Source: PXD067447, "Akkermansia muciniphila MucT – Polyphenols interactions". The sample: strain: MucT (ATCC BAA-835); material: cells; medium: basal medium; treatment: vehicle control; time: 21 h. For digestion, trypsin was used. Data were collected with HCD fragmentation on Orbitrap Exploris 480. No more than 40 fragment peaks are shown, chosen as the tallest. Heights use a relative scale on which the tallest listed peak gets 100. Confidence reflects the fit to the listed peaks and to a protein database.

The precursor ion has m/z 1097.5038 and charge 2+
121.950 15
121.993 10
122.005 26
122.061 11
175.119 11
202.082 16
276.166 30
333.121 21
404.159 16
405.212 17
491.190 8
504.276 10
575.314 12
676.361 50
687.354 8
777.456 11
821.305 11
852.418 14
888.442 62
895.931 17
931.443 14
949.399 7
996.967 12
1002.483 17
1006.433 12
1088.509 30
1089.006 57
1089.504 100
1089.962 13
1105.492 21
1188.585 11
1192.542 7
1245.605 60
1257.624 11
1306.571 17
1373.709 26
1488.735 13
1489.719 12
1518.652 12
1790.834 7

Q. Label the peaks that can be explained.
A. 175.119: y1; 202.082: b2; 276.166: y2; 333.121: b3; 404.159: b4; 405.212: y3; 491.190: b5; 504.276: y4; 575.314: y5; 676.361: y6; 687.354: y13++; 821.305: b8; 852.418: y16++; 888.442: y8; 895.931: y17++; 931.443: y18++; 949.399: b9; 996.967: y19++; 1002.483: y9; 1006.433: b10; 1088.509: p-H2O++; 1089.006: p-NH3++; 1089.504: y10; 1105.492: b11; 1188.585: y11; 1192.542: b12; 1245.605: y12; 1306.571: b13; 1373.709: y13; 1488.735: y14; 1518.652: b15; 1790.834: y17

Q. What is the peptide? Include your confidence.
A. SNMASSQDKGVSNPDTAVETR [secure, 99%]

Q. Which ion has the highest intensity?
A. The signal at m/z 1089.504 corresponds to y10, namely the last 10 residues (SNPDTAVETR), charge 1+.

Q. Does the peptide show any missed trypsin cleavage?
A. Missed after K9; count 1.

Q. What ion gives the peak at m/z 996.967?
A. mz=996.967; ion=y19++; description=the last 19 residues (MASSQDKGVSNPDTAVETR), charge 2+

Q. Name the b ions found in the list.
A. b2, b3, b4, b5, b8, b9, b10, b11, b12, b13 and b15.